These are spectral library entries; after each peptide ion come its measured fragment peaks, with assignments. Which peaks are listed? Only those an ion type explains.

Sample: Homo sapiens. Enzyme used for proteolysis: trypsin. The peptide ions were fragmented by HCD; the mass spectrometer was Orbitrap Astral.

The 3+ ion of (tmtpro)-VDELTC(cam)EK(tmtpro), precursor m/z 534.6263
  862.486  12.4 = b(5)
  844.483  6.0 = b(5)-H2O
  841.444  4.5 = y(4)
  834.491  1.7 = a(5)
  761.437  30.4 = b(4)
  743.430  1.3 = b(4)-H2O
  740.392  21.6 = y(3)
  723.367  3.3 = y(3)-NH3
  648.353  100.0 = b(3)
  620.355  16.8 = a(3)
  580.361  44.1 = y(2)
  562.348  8.2 = y(2)-H2O
  528.627  4.8 = p-H2O+++
  519.308  25.4 = b(2)
  451.317  60.1 = y(1)
  421.225  2.1 = y(4)++
  412.219  1.6 = y(4)-H2O++
  404.282  21.5 = b(1)
  376.285  4.7 = a(1)
  370.698  6.8 = y(3)++
  361.696  4.1 = y(3)-H2O++
  305.212  8.9 = tag ion
  290.081  4.0 = int C(cam)E
  281.678  3.6 = y(2)-H2O++
  262.085  14.4 = int TC(cam)
  245.078  3.9 = int DE
  234.089  1.4 = int TC(cam)-CO
  215.139  3.3 = int LT
  187.143  2.4 = int LT-CO
Reliability: 99%